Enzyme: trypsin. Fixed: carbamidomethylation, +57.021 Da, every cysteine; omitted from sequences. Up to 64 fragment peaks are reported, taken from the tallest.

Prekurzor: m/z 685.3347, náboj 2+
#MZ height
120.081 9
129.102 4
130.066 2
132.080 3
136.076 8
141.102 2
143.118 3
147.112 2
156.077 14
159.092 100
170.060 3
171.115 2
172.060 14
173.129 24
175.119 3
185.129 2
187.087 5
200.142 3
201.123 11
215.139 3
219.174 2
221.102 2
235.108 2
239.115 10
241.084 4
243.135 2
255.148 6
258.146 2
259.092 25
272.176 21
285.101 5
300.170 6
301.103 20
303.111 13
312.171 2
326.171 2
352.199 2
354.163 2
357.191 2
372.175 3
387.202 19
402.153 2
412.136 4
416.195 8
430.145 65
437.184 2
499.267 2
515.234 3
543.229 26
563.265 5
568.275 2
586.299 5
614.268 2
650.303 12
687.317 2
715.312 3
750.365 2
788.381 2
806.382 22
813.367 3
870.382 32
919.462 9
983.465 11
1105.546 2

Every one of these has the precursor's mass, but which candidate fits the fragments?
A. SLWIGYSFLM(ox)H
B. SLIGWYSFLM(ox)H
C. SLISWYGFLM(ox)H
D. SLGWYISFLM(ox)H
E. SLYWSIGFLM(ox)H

Answer: A, SLWIGYSFLM(ox)H. Matched fragment ions of the b and y series: 10 for A, 7 for B, 5 for C, 7 for D and 5 for E.

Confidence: almost certain
Annotated peaks: 120.081 (immonium F); 136.076 (immonium Y); 143.118 (IG-CO internal); 156.077 (y1); 159.092 (immonium W); 171.115 (IG internal); 173.129 (a2); 201.123 (b2); 235.108 (SF internal); 239.115 (y2-CH4SO); 272.176 (LW-CO internal); 285.101 (y2-H2O); 300.170 (LW internal); 303.111 (y2); 352.199 (y3-CH4SO); 357.191 (WIG internal); 387.202 (b3); 416.195 (y3); 499.267 (y4-CH4SO); 563.265 (y4); 586.299 (y5-CH4SO); 650.303 (y5); 806.382 (y7-CH4SO); 813.367 (y6); 870.382 (y7); 919.462 (y8-CH4SO); 983.465 (y8); 1105.546 (y9-CH4SO)